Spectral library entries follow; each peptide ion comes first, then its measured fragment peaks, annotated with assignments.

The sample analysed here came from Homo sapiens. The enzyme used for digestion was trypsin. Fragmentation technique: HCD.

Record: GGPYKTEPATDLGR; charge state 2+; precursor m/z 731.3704
mz:129.102 height:22.3
mz:158.092 height:2.4 ann:y1-NH3
mz:175.119 height:7.8 ann:y1
mz:184.108 height:3.5 ann:a3
mz:212.103 height:32.4 ann:b3
mz:215.113 height:2.8 ann:y2-NH3
mz:232.140 height:3.4 ann:y2
mz:233.128 height:24.2 ann:internal PY-CO
mz:261.123 height:7.6 ann:internal PY
mz:292.165 height:5.7 ann:internal YK
mz:345.224 height:43.2 ann:y3
mz:347.171 height:33.4 ann:a4
mz:359.191 height:2.4 ann:internal KTE
mz:375.166 height:8.1 ann:b4
mz:385.170 height:3.1 ann:internal PATD
mz:389.217 height:13.0 ann:internal PYK
mz:446.238 height:3.0 ann:internal GPYK
mz:460.249 height:2.8 ann:y4
mz:503.260 height:4.3 ann:b5
mz:544.290 height:10.7 ann:y10++
mz:561.300 height:2.6 ann:y5
mz:568.286 height:4.7
mz:586.296 height:3.4 ann:b6-H2O
mz:604.308 height:7.9 ann:b6
mz:632.336 height:3.4 ann:y6
mz:674.347 height:5.5 ann:y12++
mz:712.358 height:5.5 ann:y7-NH3
mz:715.341 height:6.1 ann:b7-H2O
mz:722.365 height:5.9 ann:precursor-H2O++
mz:729.387 height:77.9 ann:y7
mz:733.350 height:9.1 ann:b7
mz:840.419 height:5.5 ann:y8-H2O
mz:858.430 height:31.2 ann:y8
mz:915.451 height:4.1
mz:941.467 height:8.4 ann:y9-H2O
mz:959.477 height:100.0 ann:y9
mz:1069.563 height:2.4 ann:y10-H2O
mz:1087.572 height:29.0 ann:y10
mz:1117.516 height:2.3 ann:b11
mz:1250.634 height:14.4 ann:y11
How sure: 99%